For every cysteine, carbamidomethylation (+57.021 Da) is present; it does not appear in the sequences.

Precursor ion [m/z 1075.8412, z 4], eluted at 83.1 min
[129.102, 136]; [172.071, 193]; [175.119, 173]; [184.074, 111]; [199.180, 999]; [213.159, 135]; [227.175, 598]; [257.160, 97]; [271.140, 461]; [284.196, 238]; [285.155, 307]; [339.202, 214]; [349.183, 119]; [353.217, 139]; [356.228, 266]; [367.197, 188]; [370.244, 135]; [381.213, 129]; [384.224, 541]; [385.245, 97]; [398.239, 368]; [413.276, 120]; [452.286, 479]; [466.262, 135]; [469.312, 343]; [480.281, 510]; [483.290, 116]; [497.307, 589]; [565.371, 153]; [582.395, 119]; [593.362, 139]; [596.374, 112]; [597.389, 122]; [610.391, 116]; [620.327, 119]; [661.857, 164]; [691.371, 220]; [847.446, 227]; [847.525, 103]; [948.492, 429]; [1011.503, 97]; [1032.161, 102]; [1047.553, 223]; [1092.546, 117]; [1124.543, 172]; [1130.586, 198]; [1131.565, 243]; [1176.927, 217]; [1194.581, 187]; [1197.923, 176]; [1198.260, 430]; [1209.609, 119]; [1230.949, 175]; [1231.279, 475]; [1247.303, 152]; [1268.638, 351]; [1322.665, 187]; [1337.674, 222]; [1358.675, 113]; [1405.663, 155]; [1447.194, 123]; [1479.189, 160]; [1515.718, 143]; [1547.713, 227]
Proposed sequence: LLGNVLVTVLAIHFGKEFTPEVQASWQKM[+15.9949]VTGVASALSSR (0.90)
Mods: oxidation on M29
Molecular formula: C195H315N51O56S
Precursor mass error: +6.2 ppm
From protein: Hemoglobin subunit gamma-2 (HBG2, P69892)
Residues: 106-145
Organism: Homo sapiens
Observed mass: 4299.336 Da
Order not fixed by the main ion series: V7-Q27, K28-V33, A34-L37
Labelled peaks: 199.18 [a2]; 227.18 [b2]; 497.31 [b5]; 384.22 [internal LGNV]; 480.28 [b5-NH3]; 271.14 [internal GNV]; 398.24 [b4]; 469.31 [a5]; 285.16 [internal LGN]; 284.20 [b3]; 691.37 [y7]; 175.12 [y1]; 661.86 [y13 2+]; 593.36 [b6-NH3]; 370.24 [a4]; 381.21 [b4-NH3]; 413.28 [internal VLVT]; 582.40 [a6]; 349.18 [y3]; 610.39 [b6]; 385.25 [internal TVLA]

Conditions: Organism(s): Homo sapiens. Recorded for this sample: clinical group: histologically normal; time: fetal; material: liver; extract: basic reversed-phase peptide fractionation; method: basic reversed-phase fractionation, LTQ Orbitrap Elite; fraction: 06. Proteolysis: trypsin. MS2 fragmentation method: HCD.